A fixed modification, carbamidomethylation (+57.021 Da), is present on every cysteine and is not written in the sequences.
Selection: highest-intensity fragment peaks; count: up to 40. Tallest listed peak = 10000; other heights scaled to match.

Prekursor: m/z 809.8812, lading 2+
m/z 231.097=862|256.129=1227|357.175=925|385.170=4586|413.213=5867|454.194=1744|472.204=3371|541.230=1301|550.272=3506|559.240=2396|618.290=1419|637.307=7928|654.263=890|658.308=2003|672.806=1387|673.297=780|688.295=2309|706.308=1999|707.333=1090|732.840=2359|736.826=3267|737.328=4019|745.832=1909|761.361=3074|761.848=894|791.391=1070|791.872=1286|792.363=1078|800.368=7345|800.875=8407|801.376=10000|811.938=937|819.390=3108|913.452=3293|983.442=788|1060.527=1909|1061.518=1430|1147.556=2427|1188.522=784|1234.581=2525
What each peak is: 413.213 y3 +HEK, 550.272 y4 +H, 637.307 y5 +S, 800.368 y6 +Y, 913.452 y7 +L, 1060.527 y8 +F, 1147.556 y9 +S, 1234.581 y10 +S, 732.840 y12++ +TE, 761.361 y13++ +G, 256.129 b3 +PGT, 385.170 b4 +E, 472.204 b5 +S, 559.240 b6 +S, 706.308 b7 +F, 819.390 b8 +L, 736.826 b13++, 454.194 b5-H2O, 541.230 b6-H2O, 688.295 b7-H2O, 1188.522 b11-H2O, 357.175 a4, 791.391 a8, 800.875 precursor-H2O++, 801.376 precursor-NH3++, 231.097 internal TE, 737.328 b13++ iso1
Proposed sequence: PGTESSFLYSHHEK
Match probability: 0.99
Modified residues: none
Bond coverage: 12 of 13
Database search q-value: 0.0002

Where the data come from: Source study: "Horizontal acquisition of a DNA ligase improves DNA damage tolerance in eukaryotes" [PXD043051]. Taxonomy: Adineta vaga. Protein cleavage by trypsin. Instrument | timsTOF Pro.